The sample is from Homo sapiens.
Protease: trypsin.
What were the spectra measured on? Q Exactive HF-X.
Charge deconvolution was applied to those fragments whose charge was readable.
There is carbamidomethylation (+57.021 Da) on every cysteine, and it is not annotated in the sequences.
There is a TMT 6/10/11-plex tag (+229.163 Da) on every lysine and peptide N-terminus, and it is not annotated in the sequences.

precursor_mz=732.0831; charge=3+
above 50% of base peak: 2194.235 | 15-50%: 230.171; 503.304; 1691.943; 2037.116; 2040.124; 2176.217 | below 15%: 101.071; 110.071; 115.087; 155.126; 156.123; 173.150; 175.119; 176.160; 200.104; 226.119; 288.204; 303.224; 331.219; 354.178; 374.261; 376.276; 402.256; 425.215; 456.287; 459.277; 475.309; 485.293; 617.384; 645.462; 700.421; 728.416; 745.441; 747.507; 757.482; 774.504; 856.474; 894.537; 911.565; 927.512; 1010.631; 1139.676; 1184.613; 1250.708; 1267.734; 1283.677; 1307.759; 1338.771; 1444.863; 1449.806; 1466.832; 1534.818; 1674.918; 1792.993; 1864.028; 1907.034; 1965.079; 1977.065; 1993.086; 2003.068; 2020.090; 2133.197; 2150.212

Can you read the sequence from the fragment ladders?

In neutral form, the 3+ precursor at m/z 732.0831 has a mass of 2193.227 Da.

The y ladder begins at 19.018 (water plus a proton) and is read from the C-terminus:
y1 175.119: +156.101 = R
y2 288.204: +113.085 = L/I
y3 645.462: +357.258 = K(+229.16)
y4 774.504: +129.042 = E
y5 911.565: +137.061 = H
y6 1010.631: +99.066 = V
y7 1139.676: +129.045 = E
y8 1267.734: +128.058 = Q
y9 1338.771: +71.037 = A
y10 1466.832: +128.061 = Q
y12 1691.943: +225.111 = a gap, perhaps P + Q
y13 1792.993: +101.050 = T
y14 1864.028: +71.035 = A
Spacing between the final y ion and MH+: 330.21 = T with the terminal +229.16

The b ladder begins at 1.007 (a proton) and is read from the N-terminus:
b1 331.219: +330.212 = T with the terminal +229.16
b2 402.256: +71.037 = A
b3 503.304: +101.048 = T
b5 728.416: +225.112 = a gap, perhaps P + Q
b6 856.474: +128.058 = Q
b7 927.512: +71.038 = A
b9 1184.613: +257.101 = a gap, perhaps A + W, or C(+57.02) + P, or E + Q
b10 1283.677: +99.064 = V
b ion 1907.034: +623.357 = a gap that this step does not resolve
Going from the last b ion to the whole peptide (MH+ minus water): 269.19 = a gap, perhaps L/I + R

What the steps support is TAT{225.112}QAQEVHEKLR; they leave the rest open. Mass does not tell L from I, so L stands for either.

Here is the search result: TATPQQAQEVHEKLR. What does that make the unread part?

- PQ: calculated 225.111, observed 225.112
Peptide mass: 2193.227 Da (calculated).

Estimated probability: 0.99
Assignments: 101.071 = imm(Q), 110.071 = imm(H), 175.119 = y1, 200.104 = int. QA, 226.119 = int. PQ, 230.171 = cleaved tag, 288.204 = y2, 303.224 = a1, 331.219 = b1, 354.178 = int. PQQ, 374.261 = a2, 402.256 = b2, 425.215 = int. PQQA, 456.287 = y5(2+), 475.309 = a3, 485.293 = b3-H2O, 503.304 = b3, 645.462 = y3, 700.421 = a5, 728.416 = b5, 757.482 = y4-NH3, 774.504 = y4, 856.474 = b6, 894.537 = y5-NH3, 911.565 = y5, 927.512 = b7, 1010.631 = y6, 1139.676 = y7, 1184.613 = b9, 1250.708 = y8-NH3, 1267.734 = y8, 1283.677 = b10, 1338.771 = y9, 1449.806 = y10-NH3, 1466.832 = y10, 1674.918 = y12-NH3, 1691.943 = y12, 1792.993 = y13, 1864.028 = y14, 1907.034 = b13, 2194.235 = parent